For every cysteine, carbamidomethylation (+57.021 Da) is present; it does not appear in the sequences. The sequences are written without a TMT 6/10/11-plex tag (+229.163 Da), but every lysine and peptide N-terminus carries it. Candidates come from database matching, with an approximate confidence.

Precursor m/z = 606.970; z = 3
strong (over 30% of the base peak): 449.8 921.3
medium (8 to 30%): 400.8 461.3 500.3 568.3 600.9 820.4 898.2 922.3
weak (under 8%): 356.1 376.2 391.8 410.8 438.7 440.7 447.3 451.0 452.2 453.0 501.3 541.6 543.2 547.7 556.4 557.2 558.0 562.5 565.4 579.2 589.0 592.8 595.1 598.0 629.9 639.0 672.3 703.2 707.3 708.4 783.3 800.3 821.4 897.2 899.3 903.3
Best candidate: SFDQLTPEES[Phospho]K (firm)
Chemical formula: C71[13C]8H126N15[15N]2O29P; Monoisotopic mass: 1817.8854 Da; Bond coverage: 5 of 10; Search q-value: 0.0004; Taxon: Mus musculus; Neutral mass: 1817.888 Da
Peak labels: y(1) 376.2 | y(5)-H3PO4++ 400.8 | b(5)++ 410.8 | y(5)-H2O++ 440.7 | y(5)++ 449.8 | b(6)++ 461.3 | y(6)++ 500.3 | y(2) 543.2 | b(8)-H2O++ 565.4 | p-H2O+++ 600.9 | b(4) 707.3 | b(4) 13C 708.4 | b(5) 820.4 | b(5) 13C 821.4 | y(5) 898.2 | y(5) 13C 899.3 | b(6) 921.3 | b(6) 13C 922.3

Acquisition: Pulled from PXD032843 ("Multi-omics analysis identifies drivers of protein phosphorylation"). In terms of species, the sample is from Mus musculus. Sample conditions: strain: Collaborative Cross strains (mixed in multiplex); material: liver; treatment: fasted 6 hours; extract: Fe-NTA phosphopeptide enrichment; multiplexed samples: male and female mice of 58 Collaborative Cross strains plus pooled reference. Enzyme used for proteolysis: trypsin. How were the ions fragmented? By CID. Low-resolution MS/MS; allow 0.5 m/z on fragment masses.